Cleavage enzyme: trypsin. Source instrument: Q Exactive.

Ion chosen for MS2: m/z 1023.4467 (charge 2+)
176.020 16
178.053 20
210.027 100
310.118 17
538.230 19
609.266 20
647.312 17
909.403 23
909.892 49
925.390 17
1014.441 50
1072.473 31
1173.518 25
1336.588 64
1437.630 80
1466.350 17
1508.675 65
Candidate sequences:
- LDN(deam)GHATYTFYDENTAGR [0.85]
Elemental formula: C88H124N24O33
Monoisotopic mass: 2044.8763 Da
Mass error: +1.3 ppm
Bonds covered: 8 of 17
Stretches of unproven order: L1-D2, N3-H5, Y11-D12, E13-R18
Labelled peaks: 647.31 -> y6, 925.39 -> y8 +YD, 1072.47 -> y9 +F, 1173.52 -> y10 +T, 1336.59 -> y11 +Y, 1437.63 -> y12 +T, 1508.68 -> y13 +A, 909.40 -> y16^2+ +N(deam)GH, 538.23 -> b5, 609.27 -> b6 +A, 1014.44 -> p-H2O^2+, 310.12 -> int. N(deam)GH